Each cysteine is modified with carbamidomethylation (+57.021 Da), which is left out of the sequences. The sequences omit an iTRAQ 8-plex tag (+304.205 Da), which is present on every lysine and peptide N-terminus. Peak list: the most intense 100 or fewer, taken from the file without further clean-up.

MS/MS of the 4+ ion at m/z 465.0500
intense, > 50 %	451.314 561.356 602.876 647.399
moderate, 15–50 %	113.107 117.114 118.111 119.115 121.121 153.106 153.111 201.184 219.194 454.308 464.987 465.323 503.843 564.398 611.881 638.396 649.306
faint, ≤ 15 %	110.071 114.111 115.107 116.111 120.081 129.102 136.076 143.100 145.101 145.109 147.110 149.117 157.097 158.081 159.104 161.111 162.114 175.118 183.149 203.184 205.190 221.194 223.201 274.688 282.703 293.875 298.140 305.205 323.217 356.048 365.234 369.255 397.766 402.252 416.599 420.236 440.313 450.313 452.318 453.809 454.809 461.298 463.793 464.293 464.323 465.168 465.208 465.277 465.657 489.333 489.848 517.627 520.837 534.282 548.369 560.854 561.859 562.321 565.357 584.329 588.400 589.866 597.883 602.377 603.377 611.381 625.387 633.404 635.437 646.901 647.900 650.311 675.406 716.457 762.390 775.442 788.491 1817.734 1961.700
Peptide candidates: {"KGIVDTALK": 0.99}
Modified residues: only the fixed ones; Elemental formula: C63[13C]21H149N20[15N]3O22; Theoretical neutral mass: 1856.1863 Da; Bonds covered: 8 of 8; Neutral mass: 1856.171 Da
What each peak is:
113.11,reporter ion
114.11,reporter ion
115.11,reporter ion
116.11,reporter ion
117.11,reporter ion
118.11,reporter ion
119.12,reporter ion
121.12,reporter ion
282.70,y(2)(2+)
369.26,b(1)(2+)
397.77,b(2)(2+)
451.31,y(1)
452.32,y(1)+i
454.31,b(3)(2+)
454.81,b(3)(2+)+i
503.84,b(4)(2+)
561.36,b(5)(2+)
561.86,b(5)(2+)+i
564.40,y(2)
602.88,b(6)-18(2+)
603.38,b(6)-18(2+)+i
611.88,b(6)(2+)
635.44,y(3)
638.40,b(7)-18(2+)
647.40,b(7)(2+)
647.90,b(7)(2+)+i

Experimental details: The sample material stems from Phaeodactylum tricornutum. The diatom Phaeodactylum tricornutum was grown under varying iron levels over a diel cycle, or under short-term nitrogen changes with different nitrogen sources. The proteome and phosphoproteome were profiled with iTRAQ labelling to find phosphorylation changes tied to nutrient status. The sample: material: cells; fraction: fraction 1. The instrument was LTQ Orbitrap Velos.